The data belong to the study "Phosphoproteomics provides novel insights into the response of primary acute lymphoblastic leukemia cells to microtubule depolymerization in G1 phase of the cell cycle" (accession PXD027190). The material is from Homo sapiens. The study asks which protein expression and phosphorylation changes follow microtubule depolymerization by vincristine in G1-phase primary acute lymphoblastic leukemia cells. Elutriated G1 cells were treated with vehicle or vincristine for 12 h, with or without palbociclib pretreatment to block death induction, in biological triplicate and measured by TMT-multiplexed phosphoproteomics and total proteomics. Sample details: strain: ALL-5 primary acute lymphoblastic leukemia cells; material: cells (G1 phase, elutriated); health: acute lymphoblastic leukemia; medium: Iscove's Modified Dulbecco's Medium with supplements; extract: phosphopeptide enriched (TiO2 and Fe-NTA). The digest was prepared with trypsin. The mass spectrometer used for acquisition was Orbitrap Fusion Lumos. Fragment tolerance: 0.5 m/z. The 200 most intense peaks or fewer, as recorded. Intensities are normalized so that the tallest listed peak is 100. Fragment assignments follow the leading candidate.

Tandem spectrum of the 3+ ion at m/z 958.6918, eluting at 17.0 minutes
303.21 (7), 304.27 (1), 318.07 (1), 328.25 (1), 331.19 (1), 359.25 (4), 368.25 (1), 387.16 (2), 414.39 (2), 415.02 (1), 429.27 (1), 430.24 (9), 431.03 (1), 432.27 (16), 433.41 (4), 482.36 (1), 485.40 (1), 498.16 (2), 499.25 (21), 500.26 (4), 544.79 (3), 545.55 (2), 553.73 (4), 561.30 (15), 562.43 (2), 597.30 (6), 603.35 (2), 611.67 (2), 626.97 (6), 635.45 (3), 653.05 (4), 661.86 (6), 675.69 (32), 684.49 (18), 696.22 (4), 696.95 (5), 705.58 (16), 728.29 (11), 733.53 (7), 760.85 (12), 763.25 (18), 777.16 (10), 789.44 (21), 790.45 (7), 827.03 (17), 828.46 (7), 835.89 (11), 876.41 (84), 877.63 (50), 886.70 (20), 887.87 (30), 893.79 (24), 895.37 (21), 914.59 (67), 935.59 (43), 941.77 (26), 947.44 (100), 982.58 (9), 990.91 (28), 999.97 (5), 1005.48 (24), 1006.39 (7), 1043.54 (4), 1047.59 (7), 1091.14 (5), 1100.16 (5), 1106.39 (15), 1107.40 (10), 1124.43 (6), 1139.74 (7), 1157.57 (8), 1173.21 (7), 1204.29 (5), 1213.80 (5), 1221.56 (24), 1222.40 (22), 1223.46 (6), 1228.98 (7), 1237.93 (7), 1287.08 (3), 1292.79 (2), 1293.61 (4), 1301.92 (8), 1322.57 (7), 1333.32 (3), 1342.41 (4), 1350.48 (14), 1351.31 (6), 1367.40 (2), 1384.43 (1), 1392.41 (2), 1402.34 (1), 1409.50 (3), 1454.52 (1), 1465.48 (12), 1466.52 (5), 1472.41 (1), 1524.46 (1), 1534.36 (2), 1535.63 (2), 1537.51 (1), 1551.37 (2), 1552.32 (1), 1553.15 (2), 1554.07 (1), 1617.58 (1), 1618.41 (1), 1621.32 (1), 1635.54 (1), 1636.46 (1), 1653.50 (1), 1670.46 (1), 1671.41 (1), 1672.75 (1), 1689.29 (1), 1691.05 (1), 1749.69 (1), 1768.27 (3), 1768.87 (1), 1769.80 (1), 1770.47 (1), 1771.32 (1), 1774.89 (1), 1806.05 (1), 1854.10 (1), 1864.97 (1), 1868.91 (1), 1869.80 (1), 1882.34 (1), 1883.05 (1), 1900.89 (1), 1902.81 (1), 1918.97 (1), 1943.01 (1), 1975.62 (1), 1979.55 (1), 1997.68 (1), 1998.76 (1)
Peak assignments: 303.21 (y2), 432.27 (y3), 561.30 (y4), 789.44 (y6), 876.41 (y7), 1005.48 (y8), 1106.39 (y9), 553.73 (y9++), 1221.56 (y10), 1322.57 (y11), 661.86 (y11++), 1409.50 (y12), 705.58 (y12++), 827.03 (y14++), 1047.59 (y17++), 1139.74 (y19++), 359.25 (b1), 430.24 (b2), 597.30 (b3), 895.37 (b6), 1350.48 (b9), 675.69 (b9++), 1465.48 (b10), 777.16 (b11++), 935.59 (b14++), 999.97 (b15++), 1043.54 (b16++), 1157.57 (b18++), 941.77 (y16-H3PO4++), 499.25 (b3-H3PO4), 1124.43 (b8-H3PO4), 684.49 (b10-H3PO4++), 835.89 (b13-H3PO4++), 886.70 (b14-H3PO4++), 1173.21 (b19-H3PO4++), 1301.92 (b21-H3PO4++), 763.25 (y13++ or b5-H2O), 433.41 (y3 iso1), 500.26 (b3-H3PO4 iso1), 562.43 (y4 iso1), 790.45 (y6 iso1), 1006.39 (y8 iso1), 1107.40 (y9 iso1), 1351.31 (b9 iso1), 1466.52 (b10 iso1)
First choice: (tmt)-EAS(ph)PSNS(ph)C(cam)QDSTDTESNNEEQR
P(correct): 65%
Runners-up: (tmt)-EAS(ph)PS(ph)NSC(cam)QDSTDTESNNEEQR [25%]
Localization is not certain.
Measured neutral mass: 2873.054 Da